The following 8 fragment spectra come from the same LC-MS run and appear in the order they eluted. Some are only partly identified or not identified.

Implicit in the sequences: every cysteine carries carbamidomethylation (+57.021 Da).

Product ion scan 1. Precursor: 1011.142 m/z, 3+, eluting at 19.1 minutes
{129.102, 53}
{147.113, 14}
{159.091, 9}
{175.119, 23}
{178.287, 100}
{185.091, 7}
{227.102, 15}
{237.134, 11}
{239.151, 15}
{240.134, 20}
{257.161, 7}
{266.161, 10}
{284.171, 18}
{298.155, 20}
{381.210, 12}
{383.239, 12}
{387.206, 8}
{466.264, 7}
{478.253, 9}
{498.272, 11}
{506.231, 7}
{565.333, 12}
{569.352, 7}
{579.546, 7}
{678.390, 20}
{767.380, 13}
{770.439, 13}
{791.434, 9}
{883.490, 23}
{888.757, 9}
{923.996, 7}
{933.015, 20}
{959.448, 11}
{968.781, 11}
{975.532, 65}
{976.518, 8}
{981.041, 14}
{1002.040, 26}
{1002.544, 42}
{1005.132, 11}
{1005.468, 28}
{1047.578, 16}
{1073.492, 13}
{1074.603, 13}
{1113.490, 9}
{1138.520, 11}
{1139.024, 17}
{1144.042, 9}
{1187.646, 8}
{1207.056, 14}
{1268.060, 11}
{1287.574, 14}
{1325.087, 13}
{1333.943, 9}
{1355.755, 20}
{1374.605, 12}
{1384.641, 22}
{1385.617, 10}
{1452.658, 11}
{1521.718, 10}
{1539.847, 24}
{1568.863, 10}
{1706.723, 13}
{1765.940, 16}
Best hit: KAEESNSAQTLSHDGGFFNRLEDDVHK
Assignment confidence: 60%
Fragment assignments:
{129.102, 53} [y1-H2O+]
{147.113, 14} [y1+]
{159.091, 9} [unassigned]
{175.119, 23} [unassigned]
{178.287, 100} [unassigned]
{185.091, 7} [unassigned]
{227.102, 15} [unassigned]
{237.134, 11} [unassigned]
{239.151, 15} [unassigned]
{240.134, 20} [unassigned]
{257.161, 7} [unassigned]
{266.161, 10} [y2-H2O+]
{284.171, 18} [y2+]
{298.155, 20} [unassigned]
{381.210, 12} [unassigned]
{383.239, 12} [y3+]
{387.206, 8} [unassigned]
{466.264, 7} [unassigned]
{478.253, 9} [unassigned]
{498.272, 11} [y4+]
{506.231, 7} [unassigned]
{565.333, 12} [unassigned]
{569.352, 7} [unassigned]
{579.546, 7} [unassigned]
{678.390, 20} [unassigned]
{767.380, 13} [y13++]
{770.439, 13} [unassigned]
{791.434, 9} [unassigned]
{883.490, 23} [unassigned]
{888.757, 9} [unassigned]
{923.996, 7} [unassigned]
{933.015, 20} [unassigned]
{959.448, 11} [unassigned]
{968.781, 11} [unassigned]
{975.532, 65} [unassigned]
{976.518, 8} [unassigned]
{981.041, 14} [unassigned]
{1002.040, 26} [unassigned]
{1002.544, 42} [unassigned]
{1005.132, 11} [precursor-H2O+++]
{1005.468, 28} [precursor-NH3+++]
{1047.578, 16} [unassigned]
{1073.492, 13} [unassigned]
{1074.603, 13} [unassigned]
{1113.490, 9} [unassigned]
{1138.520, 11} [unassigned]
{1139.024, 17} [unassigned]
{1144.042, 9} [unassigned]
{1187.646, 8} [unassigned]
{1207.056, 14} [unassigned]
{1268.060, 11} [unassigned]
{1287.574, 14} [unassigned]
{1325.087, 13} [b24++]
{1333.943, 9} [unassigned]
{1355.755, 20} [unassigned]
{1374.605, 12} [b25++]
{1384.641, 22} [unassigned]
{1385.617, 10} [unassigned]
{1452.658, 11} [unassigned]
{1521.718, 10} [unassigned]
{1539.847, 24} [unassigned]
{1568.863, 10} [unassigned]
{1706.723, 13} [unassigned]
{1765.940, 16} [unassigned]
Looks chimeric with: KQPEPSPALVPSLTVTTEK, charge 2, m/z 1011.56; its peaks: b2+ 257.161, y4+ 478.253, y9+ 975.532, b10+ 1047.578, y10+ 1074.603

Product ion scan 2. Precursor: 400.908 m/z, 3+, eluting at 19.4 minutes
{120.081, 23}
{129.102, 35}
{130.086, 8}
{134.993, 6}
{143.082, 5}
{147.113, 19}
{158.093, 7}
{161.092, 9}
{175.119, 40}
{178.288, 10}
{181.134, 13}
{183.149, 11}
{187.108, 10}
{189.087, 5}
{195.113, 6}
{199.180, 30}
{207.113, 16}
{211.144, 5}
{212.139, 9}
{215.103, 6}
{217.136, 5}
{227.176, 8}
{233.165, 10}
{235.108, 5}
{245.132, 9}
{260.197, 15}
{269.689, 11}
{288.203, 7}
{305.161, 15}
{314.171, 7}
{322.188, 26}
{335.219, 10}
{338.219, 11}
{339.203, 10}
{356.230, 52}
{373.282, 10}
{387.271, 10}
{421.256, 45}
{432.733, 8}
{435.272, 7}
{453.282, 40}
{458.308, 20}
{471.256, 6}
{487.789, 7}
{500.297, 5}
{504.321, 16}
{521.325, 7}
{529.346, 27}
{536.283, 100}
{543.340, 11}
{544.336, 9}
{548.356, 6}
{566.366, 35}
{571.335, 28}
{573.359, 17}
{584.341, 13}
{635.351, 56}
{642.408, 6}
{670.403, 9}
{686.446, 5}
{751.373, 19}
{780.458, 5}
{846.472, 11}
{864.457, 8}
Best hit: KVQPLVDVFR
Assignment confidence: 99%
Share of listed intensity explained: 49%
Fragment assignments:
{120.081, 23} [imm. F]
{129.102, 35} [unassigned]
{130.086, 8} [unassigned]
{134.993, 6} [unassigned]
{143.082, 5} [unassigned]
{147.113, 19} [unassigned]
{158.093, 7} [y1-NH3+]
{161.092, 9} [unassigned]
{175.119, 40} [y1+]
{178.288, 10} [unassigned]
{181.134, 13} [unassigned]
{183.149, 11} [unassigned]
{187.108, 10} [int. VD-CO]
{189.087, 5} [unassigned]
{195.113, 6} [unassigned]
{199.180, 30} [unassigned]
{207.113, 16} [unassigned]
{211.144, 5} [b2-NH3+]
{212.139, 9} [unassigned]
{215.103, 6} [int. VD]
{217.136, 5} [unassigned]
{227.176, 8} [unassigned]
{233.165, 10} [unassigned]
{235.108, 5} [unassigned]
{245.132, 9} [unassigned]
{260.197, 15} [unassigned]
{269.689, 11} [unassigned]
{288.203, 7} [unassigned]
{305.161, 15} [y2-NH3+]
{314.171, 7} [int. VDV]
{322.188, 26} [y2+]
{335.219, 10} [unassigned]
{338.219, 11} [b3-H2O+]
{339.203, 10} [b3-NH3+]
{356.230, 52} [b3+]
{373.282, 10} [unassigned]
{387.271, 10} [unassigned]
{421.256, 45} [y3+]
{432.733, 8} [unassigned]
{435.272, 7} [b4-H2O+]
{453.282, 40} [b4+]
{458.308, 20} [unassigned]
{471.256, 6} [unassigned]
{487.789, 7} [unassigned]
{500.297, 5} [unassigned]
{504.321, 16} [unassigned]
{521.325, 7} [unassigned]
{529.346, 27} [unassigned]
{536.283, 100} [y4+]
{543.340, 11} [unassigned]
{544.336, 9} [unassigned]
{548.356, 6} [b5-H2O+]
{566.366, 35} [b5+]
{571.335, 28} [unassigned]
{573.359, 17} [unassigned]
{584.341, 13} [unassigned]
{635.351, 56} [y5+]
{642.408, 6} [unassigned]
{670.403, 9} [unassigned]
{686.446, 5} [unassigned]
{751.373, 19} [unassigned]
{780.458, 5} [b7+]
{846.472, 11} [unassigned]
{864.457, 8} [unassigned]
Looks chimeric with: VRPFAVAAVLR, charge 3, m/z 400.25; its peaks: y2+ 288.203, y3+ 387.271, y4+ 458.308, b4+ 500.297, y5+ 529.346, b5+ 571.335, b6+ 670.403

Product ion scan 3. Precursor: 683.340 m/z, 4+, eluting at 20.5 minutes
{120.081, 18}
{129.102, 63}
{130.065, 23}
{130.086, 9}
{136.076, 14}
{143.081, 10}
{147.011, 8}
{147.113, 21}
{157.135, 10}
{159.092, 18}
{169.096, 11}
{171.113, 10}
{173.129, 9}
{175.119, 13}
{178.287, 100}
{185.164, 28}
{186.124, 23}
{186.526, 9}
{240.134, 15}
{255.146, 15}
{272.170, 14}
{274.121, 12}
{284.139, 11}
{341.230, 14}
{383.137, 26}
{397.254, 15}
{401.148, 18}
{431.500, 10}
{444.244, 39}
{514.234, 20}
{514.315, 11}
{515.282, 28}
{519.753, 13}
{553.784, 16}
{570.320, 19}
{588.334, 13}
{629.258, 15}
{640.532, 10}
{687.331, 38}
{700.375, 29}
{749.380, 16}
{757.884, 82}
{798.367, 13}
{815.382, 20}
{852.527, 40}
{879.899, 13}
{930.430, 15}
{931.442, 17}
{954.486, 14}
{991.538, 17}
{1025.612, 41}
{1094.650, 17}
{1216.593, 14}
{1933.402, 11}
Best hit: GKTVTTPWTEDPRLFADQGDAPAEK
Assignment confidence: 90%
Share of listed intensity explained: 47%
Fragment assignments:
{120.081, 18} [imm. F]
{129.102, 63} [y1-H2O+]
{130.065, 23} [unassigned]
{130.086, 9} [y1-NH3+]
{136.076, 14} [unassigned]
{143.081, 10} [unassigned]
{147.011, 8} [unassigned]
{147.113, 21} [y1+]
{157.135, 10} [unassigned]
{159.092, 18} [imm. W]
{169.096, 11} [b2-NH3+]
{171.113, 10} [unassigned]
{173.129, 9} [unassigned]
{175.119, 13} [unassigned]
{178.287, 100} [unassigned]
{185.164, 28} [unassigned]
{186.124, 23} [b2+]
{186.526, 9} [unassigned]
{240.134, 15} [int. APA]
{255.146, 15} [unassigned]
{272.170, 14} [unassigned]
{274.121, 12} [unassigned]
{284.139, 11} [unassigned]
{341.230, 14} [unassigned]
{383.137, 26} [unassigned]
{397.254, 15} [unassigned]
{401.148, 18} [unassigned]
{431.500, 10} [unassigned]
{444.244, 39} [y4+]
{514.234, 20} [unassigned]
{514.315, 11} [int. PRLF]
{515.282, 28} [y5+]
{519.753, 13} [unassigned]
{553.784, 16} [unassigned]
{570.320, 19} [b6-H2O+]
{588.334, 13} [b6+]
{629.258, 15} [int. PWTED]
{640.532, 10} [unassigned]
{687.331, 38} [y7+]
{700.375, 29} [int. PRLFAD]
{749.380, 16} [y14-NH3++]
{757.884, 82} [y14++]
{798.367, 13} [y8-NH3+]
{815.382, 20} [y8+]
{852.527, 40} [unassigned]
{879.899, 13} [unassigned]
{930.430, 15} [y9+]
{931.442, 17} [unassigned]
{954.486, 14} [unassigned]
{991.538, 17} [unassigned]
{1025.612, 41} [unassigned]
{1094.650, 17} [unassigned]
{1216.593, 14} [b11+]
{1933.402, 11} [unassigned]

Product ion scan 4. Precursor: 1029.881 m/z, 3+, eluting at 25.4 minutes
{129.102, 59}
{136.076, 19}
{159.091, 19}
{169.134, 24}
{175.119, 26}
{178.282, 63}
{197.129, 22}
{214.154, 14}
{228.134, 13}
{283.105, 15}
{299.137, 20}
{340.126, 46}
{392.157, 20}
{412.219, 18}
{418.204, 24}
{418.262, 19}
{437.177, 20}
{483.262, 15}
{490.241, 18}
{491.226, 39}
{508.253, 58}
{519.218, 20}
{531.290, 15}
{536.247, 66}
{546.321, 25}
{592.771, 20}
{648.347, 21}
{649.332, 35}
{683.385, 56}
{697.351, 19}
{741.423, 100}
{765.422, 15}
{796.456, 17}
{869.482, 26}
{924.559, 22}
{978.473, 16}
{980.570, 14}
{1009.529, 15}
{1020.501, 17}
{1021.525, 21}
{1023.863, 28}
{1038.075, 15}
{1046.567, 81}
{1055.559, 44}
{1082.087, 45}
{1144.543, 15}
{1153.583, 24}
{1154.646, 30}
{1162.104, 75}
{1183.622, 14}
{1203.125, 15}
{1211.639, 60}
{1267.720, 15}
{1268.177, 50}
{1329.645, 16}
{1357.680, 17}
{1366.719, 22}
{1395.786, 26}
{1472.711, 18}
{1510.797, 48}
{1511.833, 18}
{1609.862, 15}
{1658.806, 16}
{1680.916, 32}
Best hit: QGNGPVLVCAPSNIAVDQLTEKIHQTGLK
Assignment confidence: 99%
Share of listed intensity explained: 57%
Fragment assignments:
{129.102, 59} [y1-H2O+]
{136.076, 19} [unassigned]
{159.091, 19} [unassigned]
{169.134, 24} [int. PV-CO]
{175.119, 26} [unassigned]
{178.282, 63} [unassigned]
{197.129, 22} [int. PV]
{214.154, 14} [unassigned]
{228.134, 13} [int. NI]
{283.105, 15} [b3-NH3+]
{299.137, 20} [unassigned]
{340.126, 46} [b4-NH3+]
{392.157, 20} [unassigned]
{412.219, 18} [int. PSNI]
{418.204, 24} [unassigned]
{418.262, 19} [y4+]
{437.177, 20} [b5-NH3+]
{483.262, 15} [unassigned]
{490.241, 18} [unassigned]
{491.226, 39} [unassigned]
{508.253, 58} [unassigned]
{519.218, 20} [unassigned]
{531.290, 15} [unassigned]
{536.247, 66} [b6-NH3+]
{546.321, 25} [y5+]
{592.771, 20} [unassigned]
{648.347, 21} [b7-H2O+]
{649.332, 35} [b7-NH3+]
{683.385, 56} [y6+]
{697.351, 19} [unassigned]
{741.423, 100} [unassigned]
{765.422, 15} [b8+]
{796.456, 17} [y7+]
{869.482, 26} [unassigned]
{924.559, 22} [y8+]
{978.473, 16} [b10-H2O+]
{980.570, 14} [unassigned]
{1009.529, 15} [unassigned]
{1020.501, 17} [unassigned]
{1021.525, 21} [unassigned]
{1023.863, 28} [precursor-H2O+++]
{1038.075, 15} [unassigned]
{1046.567, 81} [y19++]
{1055.559, 44} [unassigned]
{1082.087, 45} [y20++]
{1144.543, 15} [unassigned]
{1153.583, 24} [y21-NH3++]
{1154.646, 30} [y10+]
{1162.104, 75} [y21++]
{1183.622, 14} [unassigned]
{1203.125, 15} [b23++]
{1211.639, 60} [y22++]
{1267.720, 15} [y11+]
{1268.177, 50} [y23++]
{1329.645, 16} [unassigned]
{1357.680, 17} [unassigned]
{1366.719, 22} [unassigned]
{1395.786, 26} [y12+]
{1472.711, 18} [unassigned]
{1510.797, 48} [y13+]
{1511.833, 18} [unassigned]
{1609.862, 15} [y14+]
{1658.806, 16} [unassigned]
{1680.916, 32} [y15+]
Looks chimeric with: QPCASQSSLKDINWDSSQWQPLIQDR, charge 3, m/z 1029.82; its peaks: y1+ 175.119, y3+ 418.204, y6+ 741.423, y7+ 869.482, y8+ 1055.559, y9+ 1183.622, y11+ 1357.680, y12+ 1472.711

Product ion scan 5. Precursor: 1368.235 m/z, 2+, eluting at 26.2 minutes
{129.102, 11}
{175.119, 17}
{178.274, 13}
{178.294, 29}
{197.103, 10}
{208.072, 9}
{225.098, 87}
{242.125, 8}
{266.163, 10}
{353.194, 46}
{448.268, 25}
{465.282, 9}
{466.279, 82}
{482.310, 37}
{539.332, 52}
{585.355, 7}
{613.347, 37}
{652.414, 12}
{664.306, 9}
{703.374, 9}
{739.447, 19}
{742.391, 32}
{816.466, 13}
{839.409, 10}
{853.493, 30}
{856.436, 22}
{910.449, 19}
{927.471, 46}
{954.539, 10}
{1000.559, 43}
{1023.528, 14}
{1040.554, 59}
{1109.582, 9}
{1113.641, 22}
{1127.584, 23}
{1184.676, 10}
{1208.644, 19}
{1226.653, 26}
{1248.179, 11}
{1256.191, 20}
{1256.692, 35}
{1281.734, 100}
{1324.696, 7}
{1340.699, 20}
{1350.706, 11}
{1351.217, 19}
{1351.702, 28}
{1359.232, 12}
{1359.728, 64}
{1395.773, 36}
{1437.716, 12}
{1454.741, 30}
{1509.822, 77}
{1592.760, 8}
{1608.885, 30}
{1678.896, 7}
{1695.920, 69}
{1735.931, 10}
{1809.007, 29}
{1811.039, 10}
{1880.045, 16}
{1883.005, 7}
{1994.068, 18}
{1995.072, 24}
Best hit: SHKLFENALSVNNPALFNSLGPPLR
Assignment confidence: 99%
Share of listed intensity explained: 87%
Fragment assignments:
{129.102, 11} [unassigned]
{175.119, 17} [y1+]
{178.274, 13} [unassigned]
{178.294, 29} [unassigned]
{197.103, 10} [a2+]
{208.072, 9} [unassigned]
{225.098, 87} [b2+]
{242.125, 8} [unassigned]
{266.163, 10} [int. HK]
{353.194, 46} [b3+]
{448.268, 25} [b4-H2O+]
{465.282, 9} [y4-NH3+]
{466.279, 82} [b4+]
{482.310, 37} [y4+]
{539.332, 52} [y5+]
{585.355, 7} [a5+]
{613.347, 37} [b5+]
{652.414, 12} [y6+]
{664.306, 9} [unassigned]
{703.374, 9} [unassigned]
{739.447, 19} [y7+]
{742.391, 32} [b6+]
{816.466, 13} [unassigned]
{839.409, 10} [b7-NH3+]
{853.493, 30} [y8+]
{856.436, 22} [b7+]
{910.449, 19} [b8-NH3+]
{927.471, 46} [b8+]
{954.539, 10} [unassigned]
{1000.559, 43} [y9+]
{1023.528, 14} [b9-NH3+]
{1040.554, 59} [b9+]
{1109.582, 9} [b10-H2O+]
{1113.641, 22} [y10+]
{1127.584, 23} [b10+]
{1184.676, 10} [y11+]
{1208.644, 19} [b11-H2O+]
{1226.653, 26} [b11+]
{1248.179, 11} [unassigned]
{1256.191, 20} [y23++]
{1256.692, 35} [y23++ isotope]
{1281.734, 100} [y12+]
{1324.696, 7} [unassigned]
{1340.699, 20} [b12+]
{1350.706, 11} [unassigned]
{1351.217, 19} [unassigned]
{1351.702, 28} [unassigned]
{1359.232, 12} [precursor-H2O++]
{1359.728, 64} [precursor-NH3++]
{1395.773, 36} [y13+]
{1437.716, 12} [b13-NH3+]
{1454.741, 30} [b13+]
{1509.822, 77} [y14+]
{1592.760, 8} [unassigned]
{1608.885, 30} [y15+]
{1678.896, 7} [y16-NH3+]
{1695.920, 69} [y16+]
{1735.931, 10} [b16+]
{1809.007, 29} [y17+]
{1811.039, 10} [unassigned]
{1880.045, 16} [y18+]
{1883.005, 7} [unassigned]
{1994.068, 18} [y19+]
{1995.072, 24} [y19+ isotope]

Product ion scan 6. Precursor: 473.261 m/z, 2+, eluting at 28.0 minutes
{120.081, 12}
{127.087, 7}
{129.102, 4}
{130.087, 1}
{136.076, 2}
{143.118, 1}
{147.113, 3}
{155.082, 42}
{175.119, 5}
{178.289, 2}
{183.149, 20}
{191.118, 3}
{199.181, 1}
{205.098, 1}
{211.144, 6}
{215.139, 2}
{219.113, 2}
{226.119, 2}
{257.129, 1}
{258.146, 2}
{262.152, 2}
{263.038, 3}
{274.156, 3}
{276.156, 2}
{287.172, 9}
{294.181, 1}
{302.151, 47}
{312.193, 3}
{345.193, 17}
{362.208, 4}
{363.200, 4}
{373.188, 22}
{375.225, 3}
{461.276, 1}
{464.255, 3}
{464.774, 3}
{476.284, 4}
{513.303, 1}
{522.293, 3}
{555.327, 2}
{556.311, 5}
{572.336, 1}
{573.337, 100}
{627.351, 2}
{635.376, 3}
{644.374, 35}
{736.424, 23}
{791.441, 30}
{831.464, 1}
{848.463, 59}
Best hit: (ac)-MKALDGLR
Assignment confidence: 45%
Fragment assignments:
{120.081, 12} [unassigned]
{127.087, 7} [unassigned]
{129.102, 4} [unassigned]
{130.087, 1} [unassigned]
{136.076, 2} [unassigned]
{143.118, 1} [unassigned]
{147.113, 3} [unassigned]
{155.082, 42} [unassigned]
{175.119, 5} [y1+]
{178.289, 2} [unassigned]
{183.149, 20} [unassigned]
{191.118, 3} [unassigned]
{199.181, 1} [unassigned]
{205.098, 1} [unassigned]
{211.144, 6} [unassigned]
{215.139, 2} [unassigned]
{219.113, 2} [unassigned]
{226.119, 2} [unassigned]
{257.129, 1} [unassigned]
{258.146, 2} [unassigned]
{262.152, 2} [unassigned]
{263.038, 3} [unassigned]
{274.156, 3} [a2+]
{276.156, 2} [unassigned]
{287.172, 9} [y5++]
{294.181, 1} [unassigned]
{302.151, 47} [b2+]
{312.193, 3} [unassigned]
{345.193, 17} [a3+]
{362.208, 4} [unassigned]
{363.200, 4} [unassigned]
{373.188, 22} [b3+]
{375.225, 3} [unassigned]
{461.276, 1} [unassigned]
{464.255, 3} [precursor-H2O++]
{464.774, 3} [unassigned]
{476.284, 4} [unassigned]
{513.303, 1} [unassigned]
{522.293, 3} [unassigned]
{555.327, 2} [y5-H2O+]
{556.311, 5} [y5-NH3+]
{572.336, 1} [unassigned]
{573.337, 100} [y5+]
{627.351, 2} [y6-NH3+]
{635.376, 3} [unassigned]
{644.374, 35} [y6+]
{736.424, 23} [unassigned]
{791.441, 30} [unassigned]
{831.464, 1} [unassigned]
{848.463, 59} [unassigned]

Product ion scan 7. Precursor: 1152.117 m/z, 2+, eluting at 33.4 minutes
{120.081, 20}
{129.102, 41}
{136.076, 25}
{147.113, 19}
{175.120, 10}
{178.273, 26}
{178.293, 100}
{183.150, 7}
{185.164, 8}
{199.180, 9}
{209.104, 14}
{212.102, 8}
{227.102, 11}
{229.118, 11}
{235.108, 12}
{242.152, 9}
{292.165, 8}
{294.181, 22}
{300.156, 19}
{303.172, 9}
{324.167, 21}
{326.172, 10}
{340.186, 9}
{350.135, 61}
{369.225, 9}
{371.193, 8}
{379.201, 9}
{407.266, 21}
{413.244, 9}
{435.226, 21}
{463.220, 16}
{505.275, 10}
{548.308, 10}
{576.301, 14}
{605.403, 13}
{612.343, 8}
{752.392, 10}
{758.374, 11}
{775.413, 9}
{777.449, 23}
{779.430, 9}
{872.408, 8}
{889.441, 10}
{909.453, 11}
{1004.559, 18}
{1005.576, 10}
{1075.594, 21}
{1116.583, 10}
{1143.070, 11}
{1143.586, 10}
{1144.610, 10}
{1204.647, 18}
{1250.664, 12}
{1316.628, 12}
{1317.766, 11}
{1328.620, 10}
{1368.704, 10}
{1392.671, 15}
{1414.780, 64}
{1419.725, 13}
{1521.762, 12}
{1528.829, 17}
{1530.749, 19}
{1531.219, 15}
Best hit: YADLLQANPLEAGAVGDVVIFK
Assignment confidence: 99%
Share of listed intensity explained: 49%
Fragment assignments:
{120.081, 20} [imm. F]
{129.102, 41} [y1-H2O+]
{136.076, 25} [imm. Y]
{147.113, 19} [y1+]
{175.120, 10} [unassigned]
{178.273, 26} [unassigned]
{178.293, 100} [unassigned]
{183.150, 7} [unassigned]
{185.164, 8} [unassigned]
{199.180, 9} [unassigned]
{209.104, 14} [unassigned]
{212.102, 8} [int. NP]
{227.102, 11} [unassigned]
{229.118, 11} [int. DL]
{235.108, 12} [b2+]
{242.152, 9} [int. LQ]
{292.165, 8} [unassigned]
{294.181, 22} [y2+]
{300.156, 19} [int. ADL]
{303.172, 9} [unassigned]
{324.167, 21} [unassigned]
{326.172, 10} [unassigned]
{340.186, 9} [int. PLE]
{350.135, 61} [b3+]
{369.225, 9} [unassigned]
{371.193, 8} [int. LEAG]
{379.201, 9} [unassigned]
{407.266, 21} [y3+]
{413.244, 9} [unassigned]
{435.226, 21} [a4+]
{463.220, 16} [b4+]
{505.275, 10} [unassigned]
{548.308, 10} [a5+]
{576.301, 14} [b5+]
{605.403, 13} [y5+]
{612.343, 8} [unassigned]
{752.392, 10} [unassigned]
{758.374, 11} [b7-NH3+]
{775.413, 9} [unassigned]
{777.449, 23} [y7+]
{779.430, 9} [unassigned]
{872.408, 8} [b8-NH3+]
{889.441, 10} [b8+]
{909.453, 11} [unassigned]
{1004.559, 18} [unassigned]
{1005.576, 10} [unassigned]
{1075.594, 21} [unassigned]
{1116.583, 10} [unassigned]
{1143.070, 11} [unassigned]
{1143.586, 10} [unassigned]
{1144.610, 10} [unassigned]
{1204.647, 18} [y12+]
{1250.664, 12} [unassigned]
{1316.628, 12} [unassigned]
{1317.766, 11} [unassigned]
{1328.620, 10} [unassigned]
{1368.704, 10} [unassigned]
{1392.671, 15} [unassigned]
{1414.780, 64} [y14+]
{1419.725, 13} [unassigned]
{1521.762, 12} [unassigned]
{1528.829, 17} [y15+]
{1530.749, 19} [unassigned]
{1531.219, 15} [unassigned]

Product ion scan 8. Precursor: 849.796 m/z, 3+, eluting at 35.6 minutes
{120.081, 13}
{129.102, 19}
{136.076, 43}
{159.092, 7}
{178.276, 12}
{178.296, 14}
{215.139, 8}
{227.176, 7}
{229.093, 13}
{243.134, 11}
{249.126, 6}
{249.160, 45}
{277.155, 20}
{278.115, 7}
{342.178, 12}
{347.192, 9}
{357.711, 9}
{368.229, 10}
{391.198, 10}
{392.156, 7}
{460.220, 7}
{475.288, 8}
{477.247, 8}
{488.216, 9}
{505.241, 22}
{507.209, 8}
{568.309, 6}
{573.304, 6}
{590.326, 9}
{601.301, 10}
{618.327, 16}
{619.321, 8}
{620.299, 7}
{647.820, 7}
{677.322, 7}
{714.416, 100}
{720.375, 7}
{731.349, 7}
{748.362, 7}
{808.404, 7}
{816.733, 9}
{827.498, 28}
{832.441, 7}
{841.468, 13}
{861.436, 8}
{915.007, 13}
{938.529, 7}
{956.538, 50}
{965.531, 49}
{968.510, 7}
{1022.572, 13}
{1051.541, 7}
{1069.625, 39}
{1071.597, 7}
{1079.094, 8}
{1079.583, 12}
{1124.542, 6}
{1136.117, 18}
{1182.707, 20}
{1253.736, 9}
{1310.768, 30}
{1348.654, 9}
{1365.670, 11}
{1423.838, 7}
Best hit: LYNNITFEELGALLEIPAAKAEK
Assignment confidence: 99%
Share of listed intensity explained: 80%
Fragment assignments:
{120.081, 13} [imm. F]
{129.102, 19} [y1-H2O+]
{136.076, 43} [imm. Y]
{159.092, 7} [unassigned]
{178.276, 12} [unassigned]
{178.296, 14} [unassigned]
{215.139, 8} [int. IT]
{227.176, 7} [int. LL]
{229.093, 13} [int. NN]
{243.134, 11} [int. EL]
{249.126, 6} [int. TF]
{249.160, 45} [a2+]
{277.155, 20} [b2+]
{278.115, 7} [int. YN]
{342.178, 12} [int. NNI]
{347.192, 9} [y3+]
{357.711, 9} [y7++]
{368.229, 10} [int. PAAK]
{391.198, 10} [b3+]
{392.156, 7} [int. YNN]
{460.220, 7} [unassigned]
{475.288, 8} [y4+]
{477.247, 8} [a4+]
{488.216, 9} [b4-NH3+]
{505.241, 22} [b4+]
{507.209, 8} [int. TFEE]
{568.309, 6} [int. PAAKAE]
{573.304, 6} [unassigned]
{590.326, 9} [a5+]
{601.301, 10} [b5-NH3+]
{618.327, 16} [b5+]
{619.321, 8} [unassigned]
{620.299, 7} [unassigned]
{647.820, 7} [unassigned]
{677.322, 7} [unassigned]
{714.416, 100} [y7+]
{720.375, 7} [unassigned]
{731.349, 7} [unassigned]
{748.362, 7} [unassigned]
{808.404, 7} [unassigned]
{816.733, 9} [unassigned]
{827.498, 28} [y8+]
{832.441, 7} [unassigned]
{841.468, 13} [y16++]
{861.436, 8} [unassigned]
{915.007, 13} [y17++]
{938.529, 7} [y9-H2O+]
{956.538, 50} [y9+]
{965.531, 49} [y18++]
{968.510, 7} [unassigned]
{1022.572, 13} [unassigned]
{1051.541, 7} [unassigned]
{1069.625, 39} [y10+]
{1071.597, 7} [unassigned]
{1079.094, 8} [y20++]
{1079.583, 12} [unassigned]
{1124.542, 6} [unassigned]
{1136.117, 18} [y21++]
{1182.707, 20} [y11+]
{1253.736, 9} [y12+]
{1310.768, 30} [y13+]
{1348.654, 9} [b12-NH3+]
{1365.670, 11} [b12+]
{1423.838, 7} [unassigned]

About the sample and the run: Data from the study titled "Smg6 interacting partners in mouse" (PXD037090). The sample was sourced from Mus musculus. Recorded for this sample: material: chromatoid body from testis; genotype: control (Smg6 floxed, Ngn3-Cre negative); extract: DDX4 immunoprecipitation (chromatoid body isolation). Enzyme used for proteolysis: trypsin. Spectra from LTQ Orbitrap Elite, fragmentation method HCD.